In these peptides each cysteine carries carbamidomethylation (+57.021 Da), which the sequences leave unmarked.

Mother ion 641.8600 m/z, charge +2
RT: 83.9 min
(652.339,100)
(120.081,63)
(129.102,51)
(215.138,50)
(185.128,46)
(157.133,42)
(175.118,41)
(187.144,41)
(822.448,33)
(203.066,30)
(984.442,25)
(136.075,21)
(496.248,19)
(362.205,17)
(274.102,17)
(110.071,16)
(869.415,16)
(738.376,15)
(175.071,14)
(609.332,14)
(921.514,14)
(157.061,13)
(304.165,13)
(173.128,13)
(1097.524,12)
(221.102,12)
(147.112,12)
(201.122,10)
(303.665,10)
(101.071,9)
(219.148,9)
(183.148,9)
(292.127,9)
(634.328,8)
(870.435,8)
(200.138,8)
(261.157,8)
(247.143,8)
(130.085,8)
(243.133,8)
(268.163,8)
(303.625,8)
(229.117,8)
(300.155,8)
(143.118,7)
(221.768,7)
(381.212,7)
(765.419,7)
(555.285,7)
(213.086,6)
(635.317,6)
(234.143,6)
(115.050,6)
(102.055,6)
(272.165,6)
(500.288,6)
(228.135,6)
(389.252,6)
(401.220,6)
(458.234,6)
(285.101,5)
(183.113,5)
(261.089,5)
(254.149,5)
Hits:
* TLFVGLPPPADR, 99%
PTMs: none
Theoretical neutral mass: 1281.7081 Da
Matched intensity: 41%
Bonds covered: 8 of 11
From protein: Nuclear valosin-containing protein-like (NVL, O15381)
Position in protein: 743-754
Species: Homo sapiens
Observed mass: 1281.705 Da
Stretches of unproven order: T1-L2, P9-D11
Fragment matches:
(652.339,100) y6
(120.081,63) immonium F
(129.102,51) ?
(215.138,50) b2
(185.128,46) ?
(157.133,42) ?
(175.118,41) y1
(187.144,41) a2
(822.448,33) y8
(203.066,30) ?
(984.442,25) ?
(136.075,21) ?
(496.248,19) ?
(362.205,17) b3
(274.102,17) ?
(110.071,16) ?
(869.415,16) ?
(738.376,15) ?
(175.071,14) ?
(609.332,14) ?
(921.514,14) y9
(157.061,13) ?
(304.165,13) int(FVG)
(173.128,13) ?
(1097.524,12) ?
(221.102,12) ?
(147.112,12) ?
(201.122,10) ?
(303.665,10) ?
(101.071,9) ?
(219.148,9) ?
(183.148,9) ?
(292.127,9) ?
(634.328,8) y6-H2O
(870.435,8) ?
(200.138,8) ?
(261.157,8) ?
(247.143,8) ?
(130.085,8) ?
(243.133,8) ?
(268.163,8) int(GLP)
(303.625,8) ?
(229.117,8) ?
(300.155,8) ?
(143.118,7) ?
(221.768,7) ?
(381.212,7) ?
(765.419,7) y7
(555.285,7) y5
(213.086,6) ?
(635.317,6) y6-NH3
(234.143,6) ?
(115.050,6) ?
(102.055,6) ?
(272.165,6) ?
(500.288,6) b5-H2O
(228.135,6) ?
(389.252,6) ?
(401.220,6) ?
(458.234,6) y4
(285.101,5) ?
(183.113,5) ?
(261.089,5) ?
(254.149,5) ?

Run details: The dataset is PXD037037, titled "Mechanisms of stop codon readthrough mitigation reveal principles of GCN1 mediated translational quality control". Species in the dataset: Caenorhabditis elegans and Homo sapiens. The enzyme used for digestion was trypsin. Precursors were fragmented using HCD; instrument: Q Exactive HF.